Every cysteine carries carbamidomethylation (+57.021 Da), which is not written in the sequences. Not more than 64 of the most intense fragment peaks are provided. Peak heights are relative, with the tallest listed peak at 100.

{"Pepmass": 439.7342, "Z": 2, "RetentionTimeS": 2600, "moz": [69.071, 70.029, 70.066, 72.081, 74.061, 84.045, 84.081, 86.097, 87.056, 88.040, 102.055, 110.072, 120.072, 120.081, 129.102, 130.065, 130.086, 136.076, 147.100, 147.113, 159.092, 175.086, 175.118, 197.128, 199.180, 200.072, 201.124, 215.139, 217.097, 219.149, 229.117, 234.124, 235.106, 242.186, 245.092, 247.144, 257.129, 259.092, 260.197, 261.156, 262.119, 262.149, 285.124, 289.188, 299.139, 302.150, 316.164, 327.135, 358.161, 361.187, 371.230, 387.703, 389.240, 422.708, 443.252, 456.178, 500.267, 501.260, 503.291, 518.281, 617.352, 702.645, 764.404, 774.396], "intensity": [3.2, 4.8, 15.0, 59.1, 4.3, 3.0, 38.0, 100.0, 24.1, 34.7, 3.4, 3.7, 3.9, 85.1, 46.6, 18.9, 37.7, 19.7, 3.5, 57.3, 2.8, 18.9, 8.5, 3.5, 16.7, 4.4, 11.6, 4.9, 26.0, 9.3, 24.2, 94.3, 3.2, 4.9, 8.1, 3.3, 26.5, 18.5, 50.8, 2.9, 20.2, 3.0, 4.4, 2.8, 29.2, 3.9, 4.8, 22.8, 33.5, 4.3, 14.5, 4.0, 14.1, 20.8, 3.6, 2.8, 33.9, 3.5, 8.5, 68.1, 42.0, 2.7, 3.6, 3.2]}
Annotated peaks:
| m/z | ion |
|---|---|
| 147.11 | y1 |
| 260.20 | y2 |
| 389.24 | y3 |
| 518.28 | y4 |
| 617.35 | y5 |
| 262.12 | b2 |
| 361.19 | b3 |
| 129.10 | y1-H2O |
| 130.09 | y1-NH3 |
| 242.19 | y2-H2O |
| 371.23 | y3-H2O |
| 500.27 | y4-H2O |
| 501.26 | y4-NH3 |
| 245.09 | b2-NH3 |
| 87.06 | a1 |
| 234.12 | a2 |
| 201.12 | int. VE-CO |
| 219.15 | int. FV-CO |
| 229.12 | int. VE |
| 247.14 | int. FV |
| 259.09 | int. EE |
| 358.16 | int. VEE |
| 72.08 | immonium V |
| 84.05 | immonium E-H2O |
| 84.08 | immonium K-NH3 |
| 86.10 | immonium L/I |
| 102.06 | immonium E |
| 120.08 | immonium F |
Best match: NFVEEIK - 0.50; alternatively NFVEELK - 0.50

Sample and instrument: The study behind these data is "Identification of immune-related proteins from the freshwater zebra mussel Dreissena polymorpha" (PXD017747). Sample from Dreissena polymorpha. Digestion protease: trypsin. Mass spectrometer: Q Exactive HF.